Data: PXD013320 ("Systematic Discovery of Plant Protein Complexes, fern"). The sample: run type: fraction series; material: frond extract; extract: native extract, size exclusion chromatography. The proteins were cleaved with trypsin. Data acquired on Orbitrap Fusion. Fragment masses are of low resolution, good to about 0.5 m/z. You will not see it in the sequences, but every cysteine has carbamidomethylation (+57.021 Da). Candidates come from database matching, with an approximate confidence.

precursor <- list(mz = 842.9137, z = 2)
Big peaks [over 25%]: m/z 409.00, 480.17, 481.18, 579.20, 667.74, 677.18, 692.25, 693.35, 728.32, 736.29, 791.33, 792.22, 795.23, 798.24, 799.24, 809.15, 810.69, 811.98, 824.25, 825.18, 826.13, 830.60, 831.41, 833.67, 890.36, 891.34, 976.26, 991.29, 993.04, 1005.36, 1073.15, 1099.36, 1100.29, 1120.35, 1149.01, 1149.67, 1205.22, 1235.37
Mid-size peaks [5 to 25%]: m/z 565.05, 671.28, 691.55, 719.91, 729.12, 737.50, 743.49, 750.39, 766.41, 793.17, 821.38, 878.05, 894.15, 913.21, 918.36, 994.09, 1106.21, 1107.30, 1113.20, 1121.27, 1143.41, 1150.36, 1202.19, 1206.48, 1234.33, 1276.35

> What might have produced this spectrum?
  ATDYNDDVVIVAAYR - high

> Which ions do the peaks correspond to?
692.25 -> y6 | 480.17 -> y4 | 579.20 -> y5 | 791.33 -> y7 | 833.67 -> prec-H2O²⁺ | 795.23 -> b7 | 1120.35 -> y10 | 693.35 -> y6 isotope | 890.36 -> y8 | 1005.36 -> y9 | 409.00 -> y3 | 481.18 -> y4 isotope | 1106.21 -> b10 | 1276.35 -> b12 | 1234.33 -> y11 | 1121.27 -> y10 isotope | 565.05 -> b5 | 894.15 -> b8

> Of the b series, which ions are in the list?
b5, b7, b8, b10 and b12.

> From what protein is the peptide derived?
acetyl-CoA C-acyltransferase (KP509_30G046000, A0A8T2R3L7), residues 41 to 55.

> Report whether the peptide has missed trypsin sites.
It has none.